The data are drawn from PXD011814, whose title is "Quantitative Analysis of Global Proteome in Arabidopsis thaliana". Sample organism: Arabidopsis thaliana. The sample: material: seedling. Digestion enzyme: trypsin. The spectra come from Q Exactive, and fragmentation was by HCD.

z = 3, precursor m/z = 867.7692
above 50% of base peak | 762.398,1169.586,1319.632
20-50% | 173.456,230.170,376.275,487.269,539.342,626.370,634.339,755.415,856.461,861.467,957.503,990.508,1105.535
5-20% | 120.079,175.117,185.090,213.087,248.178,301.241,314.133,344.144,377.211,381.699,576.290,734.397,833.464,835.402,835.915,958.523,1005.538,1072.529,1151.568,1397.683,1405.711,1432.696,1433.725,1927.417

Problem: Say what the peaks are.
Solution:
376.275  y1 +K[TMT6plex]
539.342  y2 +Y
626.370  y3 +S
755.415  y4 +E
856.461  y5 +T
957.503  y6 +T
1072.529  y7 +D
1169.586  y8 +P
1397.683  y10 +DI
487.269  b3 +[TMT6plex]-AGE
634.339  b4 +F
762.398  b5 +Q
861.467  b6 +V
990.508  b7 +E
1105.535  b8 +D
1319.632  b10 +VD
1151.568  y8-H2O
576.290  y8-H2O^2
734.397  a5
185.090  internal PD-CO
213.087  internal PD
314.133  internal PDT
344.144  internal VED
120.079  imm(F)
230.170  whole tag

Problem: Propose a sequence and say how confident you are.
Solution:
  [TMT6plex]-AGEFQVEDVDIPDTTESYK[TMT6plex]	99%

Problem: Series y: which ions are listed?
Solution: y1, y2, y3, y4, y5, y6, y7, y8 and y10.

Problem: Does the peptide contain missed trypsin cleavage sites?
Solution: Zero missed sites.

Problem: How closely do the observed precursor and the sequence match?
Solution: m/z (calc) = 867.7706; error = -1.6 ppm.